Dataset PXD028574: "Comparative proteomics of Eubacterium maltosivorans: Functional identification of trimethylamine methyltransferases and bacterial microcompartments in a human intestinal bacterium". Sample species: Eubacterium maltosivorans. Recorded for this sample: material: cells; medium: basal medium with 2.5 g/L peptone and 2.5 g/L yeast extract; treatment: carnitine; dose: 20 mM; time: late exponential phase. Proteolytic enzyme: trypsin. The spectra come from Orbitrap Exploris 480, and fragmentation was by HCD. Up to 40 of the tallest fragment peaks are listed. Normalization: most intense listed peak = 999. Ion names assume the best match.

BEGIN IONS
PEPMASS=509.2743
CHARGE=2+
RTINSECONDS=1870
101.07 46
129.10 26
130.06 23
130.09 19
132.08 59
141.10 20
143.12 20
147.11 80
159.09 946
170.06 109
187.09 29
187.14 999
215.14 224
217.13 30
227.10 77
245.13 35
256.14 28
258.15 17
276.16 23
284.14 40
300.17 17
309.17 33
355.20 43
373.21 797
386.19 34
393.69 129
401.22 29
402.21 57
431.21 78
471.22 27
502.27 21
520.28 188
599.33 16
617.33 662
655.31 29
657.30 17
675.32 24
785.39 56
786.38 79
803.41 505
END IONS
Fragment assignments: 147.11 is y1, 276.16 is y2, 373.21 is y3, 520.28 is y4, 617.33 is y5, 309.17 is y5^2, 803.41 is y6, 402.21 is y6^2, 215.14 is b2, 401.22 is b3, 129.10 is y1-H2O, 130.09 is y1-NH3, 258.15 is y2-H2O, 355.20 is y3-H2O, 502.27 is y4-H2O, 785.39 is y6-H2O, 786.38 is y6-NH3, 393.69 is y6-NH3^2, 187.14 is a2, 227.10 is int. PE, 256.14 is int. WP-CO, 284.14 is int. WP, 300.17 is int. LW, 431.21 is int. WPF, 471.22 is int. PFPE, 159.09 is W immonium
Best hit: TLWPFPEK - near certain, 99%
Explained intensity: 91% | Cleavages seen: 6 of 7 | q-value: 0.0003 | Source protein: 3-methyl-2-oxobutanoate dehydrogenase subunit VorB (CPZ25_019420, A0A4P9CEP2) | Location: 281-288 | Species: Eubacterium maltosivorans | Order not shown by the fragments: T1-L2